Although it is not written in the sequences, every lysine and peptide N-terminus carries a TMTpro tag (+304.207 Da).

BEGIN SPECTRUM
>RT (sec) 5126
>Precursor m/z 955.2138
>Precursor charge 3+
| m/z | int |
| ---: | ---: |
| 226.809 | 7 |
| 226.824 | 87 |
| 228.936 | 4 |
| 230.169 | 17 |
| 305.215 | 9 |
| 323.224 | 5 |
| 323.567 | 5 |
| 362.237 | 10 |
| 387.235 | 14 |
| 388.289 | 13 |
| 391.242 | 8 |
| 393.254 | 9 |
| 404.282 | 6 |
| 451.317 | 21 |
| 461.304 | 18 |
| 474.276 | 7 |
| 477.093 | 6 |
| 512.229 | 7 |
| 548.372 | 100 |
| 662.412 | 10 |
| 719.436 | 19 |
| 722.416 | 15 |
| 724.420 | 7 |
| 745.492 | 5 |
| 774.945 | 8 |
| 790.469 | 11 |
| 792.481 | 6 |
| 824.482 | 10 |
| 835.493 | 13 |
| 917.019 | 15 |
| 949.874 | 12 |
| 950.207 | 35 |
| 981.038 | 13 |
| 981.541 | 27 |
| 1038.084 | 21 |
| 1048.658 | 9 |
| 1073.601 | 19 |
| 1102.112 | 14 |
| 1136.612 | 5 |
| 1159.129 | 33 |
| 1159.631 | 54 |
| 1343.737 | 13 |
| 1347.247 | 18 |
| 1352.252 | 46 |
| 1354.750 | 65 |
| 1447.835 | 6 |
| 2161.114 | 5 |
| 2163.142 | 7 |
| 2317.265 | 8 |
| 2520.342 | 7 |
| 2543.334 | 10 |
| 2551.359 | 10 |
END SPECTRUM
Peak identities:
| m/z | ion |
|---|---|
| 305.22 | cleaved tag |
| 362.24 | b(1) |
| 451.32 | y(1) |
| 461.30 | b(2) |
| 548.37 | y(2) |
| 662.41 | y(3) |
| 719.44 | y(4) |
| 722.42 | b(4) |
| 790.47 | y(5) |
| 835.49 | b(5) |
| 981.04 | b(16)++ |
| 981.54 | b(16)++ isotope |
Peptide: GVFNLVLGRGETVGQELAGNPK
ID confidence: 90%
Chemical formula: C115[13C]14H213N31[15N]4O37 | Calculated mass: 2862.6213 Da | Precursor error: -0.6 ppm | Explained intensity: 29% | Bond coverage: 10 of 21 | Order not shown by the fragments: F3-N4, V6-E16

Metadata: The proteins underwent trypsin digestion. The mass spectrometer was Orbitrap Fusion Lumos.